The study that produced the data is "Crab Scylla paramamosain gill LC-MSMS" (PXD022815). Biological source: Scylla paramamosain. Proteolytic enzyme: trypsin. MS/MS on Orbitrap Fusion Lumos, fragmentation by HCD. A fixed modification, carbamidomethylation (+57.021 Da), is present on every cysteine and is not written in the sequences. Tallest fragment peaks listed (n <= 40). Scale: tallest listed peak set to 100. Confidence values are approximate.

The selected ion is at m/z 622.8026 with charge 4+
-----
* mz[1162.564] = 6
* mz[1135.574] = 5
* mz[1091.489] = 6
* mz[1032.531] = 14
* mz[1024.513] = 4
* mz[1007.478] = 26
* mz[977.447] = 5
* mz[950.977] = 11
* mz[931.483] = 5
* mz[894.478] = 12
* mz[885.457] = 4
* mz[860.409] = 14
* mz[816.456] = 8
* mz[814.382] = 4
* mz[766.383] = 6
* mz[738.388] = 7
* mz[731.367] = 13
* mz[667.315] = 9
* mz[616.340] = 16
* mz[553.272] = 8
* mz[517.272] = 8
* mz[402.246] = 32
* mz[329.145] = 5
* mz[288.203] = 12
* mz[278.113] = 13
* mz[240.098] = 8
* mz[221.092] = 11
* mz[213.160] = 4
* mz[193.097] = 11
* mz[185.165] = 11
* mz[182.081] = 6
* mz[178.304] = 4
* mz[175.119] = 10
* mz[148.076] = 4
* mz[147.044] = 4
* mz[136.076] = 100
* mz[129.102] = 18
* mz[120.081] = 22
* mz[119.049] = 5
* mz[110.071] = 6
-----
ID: YGGYFPSRPDNVKFEDVDGVAR, probability 0.99
Monoisotopic mass: 2487.1819 Da | Share of listed intensity explained: 67% | Cleavages seen: 12 of 21 | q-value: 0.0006 | From protein: Tyrosinase copper-binding domain-containing protein (O3P69_015363, A0AAW0T582) | Measured neutral mass: 2487.181 Da | Residues the ladder does not order: Y1-G2, P6-V12, G19-A21
Ions assigned:
m/z 175.119: y1
m/z 402.246: y4
m/z 517.272: y5
m/z 616.340: y6
m/z 731.367: y7
m/z 860.409: y8
m/z 1007.478: y9
m/z 1135.574: y10
m/z 950.977: y17^2
m/z 1024.513: y18^2
m/z 221.092: b2
m/z 278.113: b3
m/z 193.097: a2
m/z 329.145: int(DNV)
m/z 553.272: int(PSRPD)
m/z 667.315: int(PSRPDN)
m/z 120.081: imm(F)
m/z 136.076: imm(Y)